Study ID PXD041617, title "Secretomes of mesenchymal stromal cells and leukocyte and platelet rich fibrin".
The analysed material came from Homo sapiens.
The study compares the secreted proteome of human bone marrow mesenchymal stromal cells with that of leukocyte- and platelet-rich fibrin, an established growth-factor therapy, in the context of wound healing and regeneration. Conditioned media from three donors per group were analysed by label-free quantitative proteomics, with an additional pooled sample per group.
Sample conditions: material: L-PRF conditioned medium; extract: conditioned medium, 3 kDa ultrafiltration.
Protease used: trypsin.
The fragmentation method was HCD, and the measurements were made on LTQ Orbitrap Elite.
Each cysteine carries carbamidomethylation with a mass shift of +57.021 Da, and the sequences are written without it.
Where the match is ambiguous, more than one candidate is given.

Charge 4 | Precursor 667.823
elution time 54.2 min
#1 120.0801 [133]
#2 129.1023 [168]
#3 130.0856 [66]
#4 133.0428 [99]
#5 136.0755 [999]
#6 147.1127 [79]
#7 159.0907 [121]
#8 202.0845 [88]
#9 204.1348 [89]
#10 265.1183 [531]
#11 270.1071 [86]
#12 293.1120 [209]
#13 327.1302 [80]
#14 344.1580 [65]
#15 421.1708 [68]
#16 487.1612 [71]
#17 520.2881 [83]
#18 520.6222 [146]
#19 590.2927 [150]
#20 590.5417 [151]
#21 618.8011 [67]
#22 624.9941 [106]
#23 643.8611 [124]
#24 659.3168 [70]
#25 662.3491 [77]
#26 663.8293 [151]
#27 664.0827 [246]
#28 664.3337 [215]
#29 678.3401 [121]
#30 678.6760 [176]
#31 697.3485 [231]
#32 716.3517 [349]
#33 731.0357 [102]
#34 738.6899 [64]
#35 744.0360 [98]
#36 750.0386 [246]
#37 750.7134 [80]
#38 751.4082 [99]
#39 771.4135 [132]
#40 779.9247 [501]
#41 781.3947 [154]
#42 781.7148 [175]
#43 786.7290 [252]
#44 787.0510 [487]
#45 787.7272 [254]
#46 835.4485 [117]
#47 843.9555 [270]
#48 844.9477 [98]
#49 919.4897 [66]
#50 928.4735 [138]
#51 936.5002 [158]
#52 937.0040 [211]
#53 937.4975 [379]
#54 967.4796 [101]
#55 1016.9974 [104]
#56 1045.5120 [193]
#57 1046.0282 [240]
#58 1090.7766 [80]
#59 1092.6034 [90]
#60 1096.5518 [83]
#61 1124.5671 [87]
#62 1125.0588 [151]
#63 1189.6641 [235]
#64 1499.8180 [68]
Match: YEQGTGCWQGPNRSTTVRLLCGK
How sure: confident, 99%
Alternatives: none
Modifications: only the fixed ones | Elemental formula: C112H178N36O36S2 | Calculated mass: 2667.2646 Da | Bonds covered: 11 of 22 | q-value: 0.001 | Source protein: Glucosidase 2 subunit beta (PRKCSH, P14314) | Location: 465-487 | Organism: Homo sapiens | Order taken from the database: Y1-E2, P11-C21
Matched peaks:
m/z 129.1023: y1-H2O
m/z 130.0856: y1-NH3
m/z 133.0428: imm C(cam)
m/z 136.0755: imm Y
m/z 147.1127: y1
m/z 159.0907: imm W
m/z 204.1348: y2
m/z 265.1183: a2
m/z 293.1120: b2
m/z 344.1580: internal-QGTG
m/z 421.1708: b3
m/z 520.2881: y14+++
m/z 520.6222: y14+++ isotope
m/z 624.9941: y16+++
m/z 678.3401: y17+++
m/z 678.6760: y17+++ isotope
m/z 697.3485: y18+++
m/z 731.0357: y19+++
m/z 750.0386: y20+++
m/z 751.4082: y13++
m/z 771.4135: y14-NH3++
m/z 779.9247: y14++
m/z 835.4485: y15-NH3++
m/z 843.9555: y15++
m/z 928.4735: y16-NH3++
m/z 937.0040: y16++
m/z 937.4975: y16++ isotope
m/z 1016.9974: y17++
m/z 1045.5120: y18++
m/z 1124.5671: y20++
m/z 1125.0588: y20++ isotope